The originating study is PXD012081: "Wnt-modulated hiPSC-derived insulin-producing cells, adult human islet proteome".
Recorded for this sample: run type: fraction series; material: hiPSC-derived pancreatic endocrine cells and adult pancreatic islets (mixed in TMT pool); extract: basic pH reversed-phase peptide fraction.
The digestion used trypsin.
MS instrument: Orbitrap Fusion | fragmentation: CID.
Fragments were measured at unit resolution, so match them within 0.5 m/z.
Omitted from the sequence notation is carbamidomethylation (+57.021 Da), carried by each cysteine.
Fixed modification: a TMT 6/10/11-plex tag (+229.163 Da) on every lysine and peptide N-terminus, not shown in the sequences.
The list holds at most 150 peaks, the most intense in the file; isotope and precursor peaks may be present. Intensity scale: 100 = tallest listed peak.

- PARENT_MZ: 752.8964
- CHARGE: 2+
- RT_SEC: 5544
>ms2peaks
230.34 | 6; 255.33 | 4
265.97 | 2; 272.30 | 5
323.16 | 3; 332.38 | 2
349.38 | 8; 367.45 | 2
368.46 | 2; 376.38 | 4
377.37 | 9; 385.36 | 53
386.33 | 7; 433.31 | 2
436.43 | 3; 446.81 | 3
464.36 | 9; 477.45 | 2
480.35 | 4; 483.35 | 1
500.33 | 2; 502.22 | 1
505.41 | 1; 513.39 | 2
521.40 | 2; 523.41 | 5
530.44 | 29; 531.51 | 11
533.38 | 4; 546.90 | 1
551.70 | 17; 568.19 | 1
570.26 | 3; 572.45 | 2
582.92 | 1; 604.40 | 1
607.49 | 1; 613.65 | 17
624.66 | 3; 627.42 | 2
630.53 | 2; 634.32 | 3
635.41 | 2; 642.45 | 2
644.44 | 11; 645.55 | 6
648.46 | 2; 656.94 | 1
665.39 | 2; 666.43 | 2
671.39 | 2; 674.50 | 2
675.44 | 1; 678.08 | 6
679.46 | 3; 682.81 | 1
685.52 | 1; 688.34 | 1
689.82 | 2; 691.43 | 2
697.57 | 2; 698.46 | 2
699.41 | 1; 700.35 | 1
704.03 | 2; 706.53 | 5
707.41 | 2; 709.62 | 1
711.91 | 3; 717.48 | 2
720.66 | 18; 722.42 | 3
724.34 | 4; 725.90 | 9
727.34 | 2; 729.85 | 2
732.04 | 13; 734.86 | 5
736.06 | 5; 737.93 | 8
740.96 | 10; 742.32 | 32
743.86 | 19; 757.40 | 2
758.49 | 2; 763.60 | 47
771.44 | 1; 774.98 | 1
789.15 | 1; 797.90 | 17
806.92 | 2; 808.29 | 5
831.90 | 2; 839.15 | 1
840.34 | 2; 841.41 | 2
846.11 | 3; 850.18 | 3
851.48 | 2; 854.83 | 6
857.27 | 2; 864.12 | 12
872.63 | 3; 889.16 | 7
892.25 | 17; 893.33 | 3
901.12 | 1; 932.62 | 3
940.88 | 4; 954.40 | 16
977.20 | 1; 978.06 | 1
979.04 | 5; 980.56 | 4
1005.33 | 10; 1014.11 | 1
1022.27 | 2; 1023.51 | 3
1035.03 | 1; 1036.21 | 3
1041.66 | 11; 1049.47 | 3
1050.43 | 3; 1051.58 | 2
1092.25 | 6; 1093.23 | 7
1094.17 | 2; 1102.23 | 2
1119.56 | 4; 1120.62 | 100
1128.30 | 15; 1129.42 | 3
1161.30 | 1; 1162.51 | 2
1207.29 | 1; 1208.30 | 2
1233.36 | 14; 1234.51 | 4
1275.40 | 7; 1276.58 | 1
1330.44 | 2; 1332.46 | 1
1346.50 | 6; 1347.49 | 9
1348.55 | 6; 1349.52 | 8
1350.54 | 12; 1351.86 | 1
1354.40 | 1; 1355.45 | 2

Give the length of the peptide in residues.
Residues: 11.

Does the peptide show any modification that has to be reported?
The answer is no.

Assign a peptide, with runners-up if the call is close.
FSSPDEIDLPR, 99%

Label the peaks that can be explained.
272.30 -> y2 | 385.36 -> y3 | 613.65 -> y5 | 742.32 -> y6 | 954.40 -> y8 | 1041.66 -> y9 | 377.37 -> b1 | 464.36 -> b2 | 763.60 -> b5 | 1120.62 -> b8 | 255.33 -> y2-NH3 | 1023.51 -> y9-H2O | 533.38 -> b3-H2O | 349.38 -> a1 | 436.43 -> a2 | 523.41 -> a3 | 743.86 -> precursor-H2O^2 | 386.33 -> y3 isotope

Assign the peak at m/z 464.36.
You are looking at b2 at m/z 464.36, which corresponds to the first 2 residues (FS), charge 1+.

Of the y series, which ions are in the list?
y2, y3, y5, y6, y8 and y9.

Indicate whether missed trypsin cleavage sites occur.
Missed cleavages: none.